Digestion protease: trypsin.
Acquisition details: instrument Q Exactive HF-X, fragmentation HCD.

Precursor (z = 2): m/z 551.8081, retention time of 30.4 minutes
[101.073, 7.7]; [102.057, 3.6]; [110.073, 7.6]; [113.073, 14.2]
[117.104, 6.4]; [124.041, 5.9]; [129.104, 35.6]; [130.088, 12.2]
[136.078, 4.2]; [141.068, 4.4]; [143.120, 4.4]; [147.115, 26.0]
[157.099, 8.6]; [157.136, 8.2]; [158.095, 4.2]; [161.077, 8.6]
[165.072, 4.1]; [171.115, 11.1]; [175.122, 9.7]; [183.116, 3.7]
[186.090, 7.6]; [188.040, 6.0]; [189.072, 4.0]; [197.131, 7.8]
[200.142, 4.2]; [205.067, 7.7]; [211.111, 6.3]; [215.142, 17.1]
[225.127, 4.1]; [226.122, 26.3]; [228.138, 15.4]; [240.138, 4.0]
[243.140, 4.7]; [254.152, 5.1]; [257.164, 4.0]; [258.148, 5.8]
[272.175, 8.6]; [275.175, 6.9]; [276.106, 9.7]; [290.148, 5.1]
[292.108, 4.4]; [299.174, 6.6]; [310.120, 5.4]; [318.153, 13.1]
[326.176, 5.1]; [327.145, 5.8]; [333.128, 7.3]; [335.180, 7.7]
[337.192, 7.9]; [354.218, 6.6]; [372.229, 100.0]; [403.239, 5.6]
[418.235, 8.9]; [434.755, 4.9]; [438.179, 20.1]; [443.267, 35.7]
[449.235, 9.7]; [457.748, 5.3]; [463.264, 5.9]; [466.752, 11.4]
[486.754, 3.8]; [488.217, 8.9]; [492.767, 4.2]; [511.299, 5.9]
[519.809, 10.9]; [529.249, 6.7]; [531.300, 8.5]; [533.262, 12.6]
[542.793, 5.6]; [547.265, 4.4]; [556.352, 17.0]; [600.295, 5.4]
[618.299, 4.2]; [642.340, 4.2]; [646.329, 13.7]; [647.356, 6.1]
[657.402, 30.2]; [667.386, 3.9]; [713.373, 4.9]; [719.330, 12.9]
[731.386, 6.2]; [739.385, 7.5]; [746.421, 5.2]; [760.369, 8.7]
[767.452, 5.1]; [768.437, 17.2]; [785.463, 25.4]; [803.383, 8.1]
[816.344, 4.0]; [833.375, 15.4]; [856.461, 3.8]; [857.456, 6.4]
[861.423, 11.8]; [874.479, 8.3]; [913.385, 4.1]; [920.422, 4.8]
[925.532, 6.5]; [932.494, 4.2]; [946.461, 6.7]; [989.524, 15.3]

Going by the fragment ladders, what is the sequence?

Precursor (2+) at m/z 551.8081: neutral mass 1101.602 Da.

y ladder as read from the C-terminus, with water plus a proton (19.018) as the base:
y1 147.115: +128.097 = K
y2 275.175: +128.060 = Q
y3 372.229: +97.054 = P
y4 443.267: +71.038 = A
y5 556.352: +113.085 = L/I
y6 657.402: +101.050 = T
y7 785.463: +128.061 = Q
y8 932.494: +147.031 = M(+15.99)
y9 989.524: +57.030 = G
End of the y ladder to MH+: 113.08 = L/I

Starting from a proton (1.007), the b series reads from the N-terminus:
b2 171.115: +170.108 = a gap that fits A + V, or G + L/I (order open)
b3 318.153: +147.038 = M(+15.99)
b5 547.265: +229.112 = a gap that fits Q + T (order open)
b7 731.386: +184.121 = a gap that fits A + L/I (order open)
How far from the last b ion to MH+ minus water? 353.21 = residues left unassigned

The matched peptide reads LGM[Oxidation]QTLAPQK and has a calculated mass of 1101.585 Da. The masses do not tell L from I, so that choice is not read from the ladders.

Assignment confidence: confident, 99%
Ion assignments:
mz,ion
101.073,immonium Q
129.104,y1-H2O
130.088,y1-NH3
143.120,a2
147.115,y1
171.115,b2
254.152,b3-CH4SO
257.164,y2-H2O
258.148,y2-NH3
275.175,y2
318.153,b3
333.128,internal GM[Oxidation]Q
354.218,y3-H2O
372.229,y3
434.755,y8-CH4SO 2+
443.267,y4
457.748,y8-H2O 2+
466.752,y8 2+
486.754,y9-NH3 2+
519.809,prec-CH4SO 2+
529.249,b5-H2O
547.265,b5
556.352,y5
642.340,b6-H2O
657.402,y6
667.386,b7-CH4SO
713.373,b7-H2O
731.386,b7
767.452,y7-H2O
768.437,y7-NH3
785.463,y7
932.494,y8
989.524,y9
Apparently also in the isolation window: GVLNGEDEAAK [z=2] - b2 157.099, y4 418.235, y5 533.262, y7 719.330, y8 833.375, y9 946.461